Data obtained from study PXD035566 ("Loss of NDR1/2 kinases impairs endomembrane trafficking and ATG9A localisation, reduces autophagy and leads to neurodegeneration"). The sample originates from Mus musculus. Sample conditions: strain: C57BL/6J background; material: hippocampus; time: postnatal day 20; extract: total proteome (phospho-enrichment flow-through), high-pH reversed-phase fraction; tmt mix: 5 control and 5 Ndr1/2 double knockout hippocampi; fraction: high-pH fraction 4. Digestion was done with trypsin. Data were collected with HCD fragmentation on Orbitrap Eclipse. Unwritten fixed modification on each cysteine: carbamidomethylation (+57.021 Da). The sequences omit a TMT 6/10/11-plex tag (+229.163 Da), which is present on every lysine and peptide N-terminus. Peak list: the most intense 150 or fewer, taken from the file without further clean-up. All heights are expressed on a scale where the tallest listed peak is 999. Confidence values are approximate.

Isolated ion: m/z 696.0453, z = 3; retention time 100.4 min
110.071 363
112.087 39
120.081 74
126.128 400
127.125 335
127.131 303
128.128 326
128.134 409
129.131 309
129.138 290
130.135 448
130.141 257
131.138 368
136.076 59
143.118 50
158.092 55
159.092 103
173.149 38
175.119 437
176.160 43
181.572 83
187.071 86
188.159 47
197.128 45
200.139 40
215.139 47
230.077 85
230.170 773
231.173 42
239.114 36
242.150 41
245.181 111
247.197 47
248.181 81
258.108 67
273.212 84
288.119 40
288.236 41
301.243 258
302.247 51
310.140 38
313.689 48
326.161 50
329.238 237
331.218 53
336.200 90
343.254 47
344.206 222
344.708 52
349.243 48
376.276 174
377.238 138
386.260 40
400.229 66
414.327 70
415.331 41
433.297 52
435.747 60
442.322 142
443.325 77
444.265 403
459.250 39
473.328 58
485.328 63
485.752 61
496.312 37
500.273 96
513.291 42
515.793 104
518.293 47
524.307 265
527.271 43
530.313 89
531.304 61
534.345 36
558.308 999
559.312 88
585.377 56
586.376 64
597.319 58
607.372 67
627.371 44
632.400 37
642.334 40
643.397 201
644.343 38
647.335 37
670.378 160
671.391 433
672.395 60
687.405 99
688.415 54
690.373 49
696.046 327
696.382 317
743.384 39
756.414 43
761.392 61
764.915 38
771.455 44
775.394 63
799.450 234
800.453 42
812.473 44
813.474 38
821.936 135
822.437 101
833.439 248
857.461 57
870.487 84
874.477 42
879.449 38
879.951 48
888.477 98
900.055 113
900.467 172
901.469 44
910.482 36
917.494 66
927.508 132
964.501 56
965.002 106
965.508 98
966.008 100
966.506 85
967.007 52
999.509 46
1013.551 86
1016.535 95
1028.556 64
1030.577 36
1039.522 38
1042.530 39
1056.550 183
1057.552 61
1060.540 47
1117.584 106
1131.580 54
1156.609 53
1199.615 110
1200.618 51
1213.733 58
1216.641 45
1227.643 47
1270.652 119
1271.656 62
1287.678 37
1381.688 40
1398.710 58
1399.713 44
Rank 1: VDNIQAGELTEGIWRR (confident, 99%)
Formula: C88[13C]4H149N26[15N]O28 | Calculated mass: 2085.1170 Da | Precursor error: -1.4 ppm | Intensity explained: 69% | Organism: Mus musculus | Measured neutral mass: 2085.114 Da | Order not fixed by the main ion series: T10-E11, G12-W14
Identified fragments:
175.119 y(1) +R
331.218 y(2) +R
687.405 y(5) +GIW
344.206 y(5)^2
917.494 y(7) +TE
459.250 y(7)^2
1030.577 y(8) +L
515.793 y(8)^2
1216.641 y(10) +GE
1287.678 y(11) +A
644.343 y(11)^2
764.915 y(13)^2 +IQ
821.936 y(14)^2 +N
879.449 y(15)^2 +D
329.238 b(1) +V
444.265 b(2) +D
558.308 b(3) +N
671.391 b(4) +I
799.450 b(5) +Q
870.487 b(6) +A
927.508 b(7) +G
1056.550 b(8) +E
158.092 y(1)-17
500.273 y(3)-17
670.378 y(5)-17
900.467 y(7)-17
1013.551 y(8)-17
1199.615 y(10)-17
1270.652 y(11)-17
1398.710 y(12)-17
910.482 b(7)-17
1039.522 b(8)-17
301.243 a(1)
530.313 a(3)
643.397 a(4)
771.455 a(5)
1028.556 a(8)
690.373 parent-17^3
696.046 parent^3
187.071 int(GE)
197.128 int(LT-18)
215.139 int(LT)
230.077 int(DN)
242.150 int(IQ)
258.108 int(AGE)
288.119 int(TEG)
513.291 int(GIWR)
112.087 immonium R-17
159.092 immonium W
230.170 tag ion
126.128 reporter ion
127.125 reporter ion
127.131 reporter ion
128.128 reporter ion
128.134 reporter ion
129.131 reporter ion
129.138 reporter ion
130.135 reporter ion
130.141 reporter ion
131.138 reporter ion
231.173 tag ion 13C
302.247 a(1) 13C
344.708 y(5)^2 13C
559.312 b(3) 13C
672.395 b(4) 13C
688.415 y(5) 13C
696.382 parent^3 13C
800.453 b(5) 13C
822.437 y(14)^2 13C
879.951 y(15)^2 13C
901.469 y(7)-17 13C
1057.552 b(8) 13C
1200.618 y(10)-17 13C
1271.656 y(11)-17 13C
1399.713 y(12)-17 13C
Probably co-isolated: FFPPDHTQLQEELTR, 3+, precursor 696.36. Ions: y(4) 518.293, b(2) 524.307, y(5) 647.335, y(6) 775.394, b(5) 833.439, y(7) 888.477, y(8) 1016.535, y(9) 1117.584